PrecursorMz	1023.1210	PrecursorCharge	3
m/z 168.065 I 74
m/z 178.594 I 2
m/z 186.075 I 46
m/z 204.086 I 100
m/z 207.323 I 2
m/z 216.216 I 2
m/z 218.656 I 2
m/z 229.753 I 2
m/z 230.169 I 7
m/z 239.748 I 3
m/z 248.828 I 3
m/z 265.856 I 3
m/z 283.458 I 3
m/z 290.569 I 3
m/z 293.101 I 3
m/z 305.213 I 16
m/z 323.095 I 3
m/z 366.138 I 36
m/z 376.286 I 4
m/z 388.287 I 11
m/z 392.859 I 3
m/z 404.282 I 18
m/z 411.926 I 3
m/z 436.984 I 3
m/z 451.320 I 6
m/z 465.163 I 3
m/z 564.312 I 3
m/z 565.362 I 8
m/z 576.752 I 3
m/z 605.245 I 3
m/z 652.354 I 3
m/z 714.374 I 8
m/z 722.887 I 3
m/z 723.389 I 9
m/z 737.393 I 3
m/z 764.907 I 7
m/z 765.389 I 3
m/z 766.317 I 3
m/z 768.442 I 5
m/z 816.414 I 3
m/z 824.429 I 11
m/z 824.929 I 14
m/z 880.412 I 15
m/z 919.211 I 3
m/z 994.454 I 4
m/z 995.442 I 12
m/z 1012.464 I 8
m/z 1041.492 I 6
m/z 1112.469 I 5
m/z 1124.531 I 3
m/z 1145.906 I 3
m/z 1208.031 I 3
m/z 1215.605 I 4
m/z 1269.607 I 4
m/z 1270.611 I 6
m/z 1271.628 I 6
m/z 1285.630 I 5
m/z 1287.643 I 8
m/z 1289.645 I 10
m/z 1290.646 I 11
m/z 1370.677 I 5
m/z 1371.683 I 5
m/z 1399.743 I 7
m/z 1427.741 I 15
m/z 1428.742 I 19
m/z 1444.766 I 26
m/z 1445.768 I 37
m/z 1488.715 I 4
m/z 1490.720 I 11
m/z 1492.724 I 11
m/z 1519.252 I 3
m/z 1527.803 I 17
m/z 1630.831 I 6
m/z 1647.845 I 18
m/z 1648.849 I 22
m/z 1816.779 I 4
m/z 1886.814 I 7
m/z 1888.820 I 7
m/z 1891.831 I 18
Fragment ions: 451.320: y1 +K(+304.21); 565.362: y2 +N; 1041.492: y6; 404.282: b1 +(+304.21)-V; 564.312: b2 +C(+57.02); 765.389: b4 +SN; 880.412: b5 +D; 994.454: b6 +N; 376.286: a1; 737.393: a4; 168.065: HexNAc-2H2O oxonium; 186.075: HexNAc-H2O oxonium; 204.086: HexNAc oxonium; 366.138: HexHexNAc oxonium; 722.887: Y0++; 824.429: Y1++; 1444.766: Y0; 1647.845: Y1; 305.213: whole tag; 824.929: Y1++ 13C; 1445.768: Y0 13C; 1648.849: Y1 13C
Sequences that fit: {"(+304.21)-VC(+57.02)SNDN(+1622.58)K(+304.21)": "very likely, 90%"}
Bonds covered: 5 of 6
Source protein: SPARC (SPARC, P09486)
Position in protein: 111-117
Neutral mass: 3066.341 Da
Order taken from the database: S3-N4

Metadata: Sample from Homo sapiens. Proteolysis was carried out with trypsin.